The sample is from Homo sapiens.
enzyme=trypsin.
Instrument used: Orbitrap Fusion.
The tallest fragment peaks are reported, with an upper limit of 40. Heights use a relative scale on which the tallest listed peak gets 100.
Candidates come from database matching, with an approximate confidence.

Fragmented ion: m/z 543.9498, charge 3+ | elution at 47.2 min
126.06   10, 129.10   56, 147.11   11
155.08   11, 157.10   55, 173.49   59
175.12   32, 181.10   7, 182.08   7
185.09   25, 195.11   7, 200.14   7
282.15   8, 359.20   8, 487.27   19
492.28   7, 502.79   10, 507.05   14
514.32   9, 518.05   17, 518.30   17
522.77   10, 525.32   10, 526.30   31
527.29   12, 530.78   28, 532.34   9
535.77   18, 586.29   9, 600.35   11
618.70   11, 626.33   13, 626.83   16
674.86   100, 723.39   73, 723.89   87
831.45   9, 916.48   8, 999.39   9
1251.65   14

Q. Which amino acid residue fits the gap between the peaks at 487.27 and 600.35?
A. A difference of 113.08 is observed; it matches leucine or isoleucine (L/I), residue mass 113.08.

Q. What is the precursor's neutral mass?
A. From (m/z − 1.00728) × 3 we get 1628.828 Da.

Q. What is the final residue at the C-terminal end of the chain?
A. Arginine (R)

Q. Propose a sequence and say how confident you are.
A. {"SPPPPTHSTQLGAPSR": 0.99}

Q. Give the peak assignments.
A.
157.10 a2
175.12 y1
185.09 b2
282.15 b3
359.20 y3
487.27 y5
600.35 y6
626.33 y12++
626.83 y12++ M+1
674.86 y13++
723.39 y14++
723.89 y14++ M+1
916.48 y9
1251.65 y12

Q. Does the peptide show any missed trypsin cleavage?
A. Missed cleavages: none.